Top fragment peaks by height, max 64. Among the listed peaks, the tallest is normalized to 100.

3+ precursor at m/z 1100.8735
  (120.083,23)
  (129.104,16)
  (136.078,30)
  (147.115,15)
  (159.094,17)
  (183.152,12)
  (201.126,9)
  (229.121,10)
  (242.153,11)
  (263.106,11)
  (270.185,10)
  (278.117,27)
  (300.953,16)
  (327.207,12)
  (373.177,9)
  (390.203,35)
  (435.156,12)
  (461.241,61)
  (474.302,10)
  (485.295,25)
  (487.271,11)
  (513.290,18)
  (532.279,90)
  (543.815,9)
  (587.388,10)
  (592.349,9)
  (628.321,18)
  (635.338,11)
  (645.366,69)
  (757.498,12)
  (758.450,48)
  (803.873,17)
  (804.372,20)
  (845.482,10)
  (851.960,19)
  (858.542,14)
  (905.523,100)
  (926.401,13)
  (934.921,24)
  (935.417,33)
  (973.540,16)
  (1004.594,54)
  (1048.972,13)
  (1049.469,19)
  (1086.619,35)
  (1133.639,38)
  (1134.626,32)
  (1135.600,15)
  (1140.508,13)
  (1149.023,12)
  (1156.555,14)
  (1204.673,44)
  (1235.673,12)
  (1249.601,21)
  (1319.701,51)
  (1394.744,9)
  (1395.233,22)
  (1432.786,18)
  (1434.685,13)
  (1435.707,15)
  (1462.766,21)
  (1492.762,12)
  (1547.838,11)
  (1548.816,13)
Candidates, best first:
* VGLGWDTNKYDGQGDFDLDAEVFLLAANEK - 99%
Backbone bonds with an ion: 19 of 29
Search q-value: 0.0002
Protein match: TerD family protein (RAK27_13140, A0AAW9K838)
Protein positions: 25-54
Protein's organism: Carnobacterium maltaromaticum
Precursor neutral mass: 3299.599 Da
Order not fixed by the main ion series: V1-L3, T7-D11, G12-Q13, G14-D15, F16-D17, N28-E29
Peak assignments: y1 147.115 | y3 390.203 | y4 461.241 | y5 532.279 | y6 645.366 | y7 758.450 | y8 905.523 | y9 1004.594 | y10 1133.639 | y11 1204.673 | y12 1319.701 | y13 1432.786 | b3 270.185 | b4 327.207 | b5 513.290 | b6 628.321 | b11 1249.601 | b13 1434.685 | b15++ 803.873 | b17++ 934.921 | b19++ 1048.972 | b21++ 1149.023 | y3-NH3 373.177 | y21-H2O++ 1156.555 | b17-NH3++ 926.401 | b21-NH3++ 1140.508 | a2 129.104 | a5 485.295 | internal DL-CO 201.126 | internal DL 229.121 | internal DF 263.106 | internal GDFD 435.156 | imm(F) 120.083 | imm(Y) 136.078 | imm(W) 159.094 | b15++ 13C 804.372 | b17++ 13C 935.417 | b19++ 13C 1049.469

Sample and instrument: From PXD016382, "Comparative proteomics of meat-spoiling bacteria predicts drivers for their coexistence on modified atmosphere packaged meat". Experimental condition: material: bacterial cells; medium: meat simulation medium; time: exponential growth phase. The proteins had been digested by trypsin. Instrument: Q Exactive HF-X, HCD.